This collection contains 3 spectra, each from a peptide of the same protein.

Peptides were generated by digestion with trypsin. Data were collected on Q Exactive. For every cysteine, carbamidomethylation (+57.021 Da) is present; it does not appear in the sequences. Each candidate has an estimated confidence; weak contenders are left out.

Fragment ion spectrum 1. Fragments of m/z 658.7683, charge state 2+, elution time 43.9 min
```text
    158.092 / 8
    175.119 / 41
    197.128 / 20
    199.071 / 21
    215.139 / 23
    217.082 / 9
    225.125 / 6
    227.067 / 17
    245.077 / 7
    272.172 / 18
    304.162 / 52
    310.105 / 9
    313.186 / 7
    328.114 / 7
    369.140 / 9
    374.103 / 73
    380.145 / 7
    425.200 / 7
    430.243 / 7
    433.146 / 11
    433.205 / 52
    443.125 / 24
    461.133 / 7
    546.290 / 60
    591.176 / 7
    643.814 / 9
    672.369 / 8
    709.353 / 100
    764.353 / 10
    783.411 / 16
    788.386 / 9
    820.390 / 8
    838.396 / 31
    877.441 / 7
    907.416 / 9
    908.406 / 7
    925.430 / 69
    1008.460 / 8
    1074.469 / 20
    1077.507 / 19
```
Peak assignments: {"y1": 175.119, "y2": 304.162, "y3": 433.205, "y4": 546.290, "y5": 709.353, "y6": 838.396, "y7": 925.430, "b2": 245.077, "y1-NH3": 158.092, "y6-H2O": 820.390, "y7-H2O": 907.416, "y7-NH3": 908.406, "y8-CH4SO": 1008.460, "b2-H2O": 227.067, "b3-CH4SO": 328.114, "b3-H2O": 374.103, "b4-H2O": 461.133, "a2": 217.082, "int. SEY": 380.145}
Best match: EDM[+15.9949]SEYLEER
Chance of being right: 99%

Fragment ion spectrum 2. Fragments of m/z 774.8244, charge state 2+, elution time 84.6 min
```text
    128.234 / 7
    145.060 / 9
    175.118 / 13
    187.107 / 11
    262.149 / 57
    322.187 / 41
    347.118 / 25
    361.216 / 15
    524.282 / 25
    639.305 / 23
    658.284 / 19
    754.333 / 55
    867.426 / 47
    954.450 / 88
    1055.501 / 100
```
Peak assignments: {"y1": 175.118, "y2": 262.149, "y3": 361.216, "y4": 524.282, "y5": 639.305, "y6": 754.333, "y7": 867.426, "y8": 954.450, "y9": 1055.501, "b2": 145.060, "b4": 347.118, "int. VS": 187.107}
Best match: SGDSM[+15.9949]TSLDDYVSR
Chance of being right: 99%

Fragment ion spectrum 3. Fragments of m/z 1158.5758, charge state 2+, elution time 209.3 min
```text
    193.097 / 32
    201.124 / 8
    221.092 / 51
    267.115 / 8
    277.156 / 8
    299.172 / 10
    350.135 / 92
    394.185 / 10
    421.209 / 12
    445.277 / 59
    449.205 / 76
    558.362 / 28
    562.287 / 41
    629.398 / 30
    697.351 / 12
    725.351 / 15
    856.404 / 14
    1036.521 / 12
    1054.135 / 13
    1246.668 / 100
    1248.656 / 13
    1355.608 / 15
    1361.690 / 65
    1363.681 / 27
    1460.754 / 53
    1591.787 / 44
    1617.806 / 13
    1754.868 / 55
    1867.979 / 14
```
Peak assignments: {"y4": 445.277, "y5": 558.362, "y6": 629.398, "y11": 1246.668, "y12": 1361.690, "y13": 1460.754, "y15": 1754.868, "b2": 221.092, "b3": 350.135, "b4": 449.205, "b5": 562.287, "b6": 725.351, "a2": 193.097, "a4": 421.209, "a6": 697.351, "int. IY": 277.156, "int. IGQ": 299.172}
Best match: GYEVIYMVDPIDEYAIGQLK
Chance of being right: 99%

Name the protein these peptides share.
HSP90 family member (HSP90_1, B8C637, Thalassiosira pseudonana).

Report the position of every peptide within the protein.
EDMSEYLEER (181-190), SGDSMTSLDDYVSR (446-459), GYEVIYMVDPIDEYAIGQLK (491-510).

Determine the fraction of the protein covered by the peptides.
A total of 44 of 706 residues (6%).